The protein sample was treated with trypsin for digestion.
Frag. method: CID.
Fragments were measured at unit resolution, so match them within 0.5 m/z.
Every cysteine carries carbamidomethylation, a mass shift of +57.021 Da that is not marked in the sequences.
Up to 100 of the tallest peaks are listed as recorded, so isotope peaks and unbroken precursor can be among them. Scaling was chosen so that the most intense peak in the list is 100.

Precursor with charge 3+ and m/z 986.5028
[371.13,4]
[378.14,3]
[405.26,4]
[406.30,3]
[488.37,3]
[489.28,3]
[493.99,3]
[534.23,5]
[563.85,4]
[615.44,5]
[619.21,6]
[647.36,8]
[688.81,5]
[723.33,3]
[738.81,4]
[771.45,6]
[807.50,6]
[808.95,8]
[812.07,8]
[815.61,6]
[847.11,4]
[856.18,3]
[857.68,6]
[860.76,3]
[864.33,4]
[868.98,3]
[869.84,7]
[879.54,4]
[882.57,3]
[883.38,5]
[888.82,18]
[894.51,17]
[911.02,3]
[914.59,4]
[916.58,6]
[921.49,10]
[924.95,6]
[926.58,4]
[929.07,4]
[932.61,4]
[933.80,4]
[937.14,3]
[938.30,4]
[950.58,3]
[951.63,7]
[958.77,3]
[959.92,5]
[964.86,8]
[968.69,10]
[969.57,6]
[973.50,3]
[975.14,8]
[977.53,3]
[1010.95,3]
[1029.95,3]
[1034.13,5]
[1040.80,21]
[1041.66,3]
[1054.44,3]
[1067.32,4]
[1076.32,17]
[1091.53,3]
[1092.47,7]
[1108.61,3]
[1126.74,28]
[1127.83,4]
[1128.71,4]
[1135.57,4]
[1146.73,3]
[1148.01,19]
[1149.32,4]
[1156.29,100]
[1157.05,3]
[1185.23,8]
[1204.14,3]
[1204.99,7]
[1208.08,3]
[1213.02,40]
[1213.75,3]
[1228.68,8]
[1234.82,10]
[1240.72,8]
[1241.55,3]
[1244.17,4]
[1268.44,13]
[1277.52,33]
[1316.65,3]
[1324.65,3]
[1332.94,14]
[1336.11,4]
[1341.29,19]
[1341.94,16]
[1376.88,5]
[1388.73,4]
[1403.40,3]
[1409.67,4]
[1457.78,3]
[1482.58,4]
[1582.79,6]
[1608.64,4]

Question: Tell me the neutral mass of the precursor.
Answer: It is 2956.487 Da, since (m/z − 1.00728) × 3 gives that value.

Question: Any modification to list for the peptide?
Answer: Yes. Modification list: a heavy SILAC label on K14 and a heavy SILAC label on K25.

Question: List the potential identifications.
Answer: YLQEICAVDQDFVK[+8.0142]NPDVTVEAFLK[+8.0142] (confidence 99%)

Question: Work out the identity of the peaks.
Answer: y20 2+ (1156.29) | y21 2+ (1213.02) | y22 2+ (1277.52) | y10 (1126.74) | y18 2+ (1040.80) | y23 2+ (1341.29) | y23-H2O 3+ or y23-NH3 3+ (888.82) | y19 2+ (1076.32) | y23 3+ (894.51) | y22-H2O 2+ (1268.44) | b5 (647.36) | b16 2+ (964.86) | y14 2+ (812.07) | y11 (1240.72) | b9 (1092.47) | b15 2+ (916.58) | b6 (807.50) | y7 (815.61) | y12 (1376.88) | b4 (534.23) | y5 (615.44) | y8 (914.59) | b3 (405.26) | y10 M+1 (1127.83) | b12 (1482.58) | y11 M+1 (1241.55) | b8 (977.53) | y10-H2O (1108.61)

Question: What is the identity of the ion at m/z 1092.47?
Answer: The m/z 1092.47 peak is b9, meaning the first 9 residues (YLQEICAVD), charge 1+.

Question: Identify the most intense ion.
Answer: m/z 1156.29 corresponds to y20 2+, i.e. the last 20 residues (CAVDQDFVKNPDVTVEAFLK), charge 2+.

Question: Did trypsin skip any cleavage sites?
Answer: None present.

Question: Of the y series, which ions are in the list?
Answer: y5, y7, y8, y10, y11, y12, y14, y18, y19, y20, y21, y22 and y23.